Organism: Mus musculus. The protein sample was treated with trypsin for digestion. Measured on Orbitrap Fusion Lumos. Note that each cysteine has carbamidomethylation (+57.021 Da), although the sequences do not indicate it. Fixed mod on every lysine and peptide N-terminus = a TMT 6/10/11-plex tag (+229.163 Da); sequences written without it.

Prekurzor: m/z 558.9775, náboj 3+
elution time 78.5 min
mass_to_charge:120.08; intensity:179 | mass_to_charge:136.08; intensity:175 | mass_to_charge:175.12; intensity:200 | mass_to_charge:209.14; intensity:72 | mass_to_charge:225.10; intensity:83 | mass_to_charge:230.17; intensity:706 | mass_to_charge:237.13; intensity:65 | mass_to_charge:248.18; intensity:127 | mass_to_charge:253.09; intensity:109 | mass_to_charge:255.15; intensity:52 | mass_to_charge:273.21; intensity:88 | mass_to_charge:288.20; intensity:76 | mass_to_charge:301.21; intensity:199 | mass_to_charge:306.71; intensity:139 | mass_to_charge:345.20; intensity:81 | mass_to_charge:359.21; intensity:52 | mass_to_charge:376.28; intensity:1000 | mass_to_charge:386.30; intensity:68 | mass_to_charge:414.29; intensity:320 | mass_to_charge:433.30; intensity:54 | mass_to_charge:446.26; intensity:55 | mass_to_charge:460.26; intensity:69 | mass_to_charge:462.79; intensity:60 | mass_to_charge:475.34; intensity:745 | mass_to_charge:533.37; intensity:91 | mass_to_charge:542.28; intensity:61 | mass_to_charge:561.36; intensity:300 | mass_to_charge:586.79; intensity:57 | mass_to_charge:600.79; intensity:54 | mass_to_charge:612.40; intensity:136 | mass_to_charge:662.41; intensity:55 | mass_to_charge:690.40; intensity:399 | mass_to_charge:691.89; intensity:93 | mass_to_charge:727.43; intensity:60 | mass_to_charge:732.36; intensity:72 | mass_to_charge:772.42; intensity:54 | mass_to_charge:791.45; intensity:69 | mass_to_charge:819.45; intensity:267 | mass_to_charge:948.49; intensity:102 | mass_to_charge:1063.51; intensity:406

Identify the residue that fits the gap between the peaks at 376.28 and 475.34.
The residue mass of valine (V) is 99.07, which matches the gap of 99.06.

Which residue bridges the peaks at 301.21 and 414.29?
Between the peaks lies a gap of 113.08, matching leucine or isoleucine (L/I), for which the residue mass is 113.08.

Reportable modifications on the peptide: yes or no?
No, nothing to report.

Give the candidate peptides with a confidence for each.
ALFEEEDHVK
Match confidence: very strong, 99%
Lower-ranked matches: none

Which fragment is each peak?
- Imm-F, 120.08
- int HV-CO, 209.14
- int DH-CO, 225.10
- intact tag, 230.17
- int HV, 237.13
- int DH, 253.09
- a1, 273.21
- b1, 301.21
- y3++, 306.71
- y1, 376.28
- a2, 386.30
- b2, 414.29
- y2, 475.34
- a3, 533.37
- b3, 561.36
- b8++, 600.79
- y3, 612.40
- a4, 662.41
- b4, 690.40
- y4, 727.43
- a5, 791.45
- b5, 819.45
- b6, 948.49
- b7, 1063.51

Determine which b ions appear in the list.
b1, b2, b3, b4, b5, b6, b7 and b8.

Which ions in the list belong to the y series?
y1, y2, y3 and y4.

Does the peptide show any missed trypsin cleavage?
Missed sites: 0.

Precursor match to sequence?
Calculated m/z 558.9750 implies an error of +4.6 ppm.